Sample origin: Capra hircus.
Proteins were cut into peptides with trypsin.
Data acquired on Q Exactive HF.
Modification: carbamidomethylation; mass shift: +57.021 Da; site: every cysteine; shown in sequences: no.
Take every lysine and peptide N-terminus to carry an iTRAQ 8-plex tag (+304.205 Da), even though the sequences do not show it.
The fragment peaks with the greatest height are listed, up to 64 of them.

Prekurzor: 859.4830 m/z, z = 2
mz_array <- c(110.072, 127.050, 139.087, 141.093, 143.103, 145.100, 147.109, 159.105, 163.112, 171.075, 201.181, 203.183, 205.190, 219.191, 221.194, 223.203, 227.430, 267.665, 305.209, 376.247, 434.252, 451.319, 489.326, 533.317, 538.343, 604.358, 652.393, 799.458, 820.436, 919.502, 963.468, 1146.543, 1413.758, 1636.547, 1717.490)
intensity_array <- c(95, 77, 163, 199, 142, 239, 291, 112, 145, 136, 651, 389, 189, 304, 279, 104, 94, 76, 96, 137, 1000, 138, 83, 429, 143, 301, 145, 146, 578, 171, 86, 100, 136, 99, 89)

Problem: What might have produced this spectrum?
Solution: {"EVATDVFNSK": "99%"}

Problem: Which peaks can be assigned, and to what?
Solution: 451.319 is y1, 538.343 is y2, 652.393 is y3, 799.458 is y4, 434.252 is b1, 533.317 is b2, 604.358 is b3, 820.436 is b5, 919.502 is b6, 305.209 is intact tag

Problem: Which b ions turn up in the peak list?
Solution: b1, b2, b3, b5 and b6.

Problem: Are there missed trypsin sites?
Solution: No site was missed.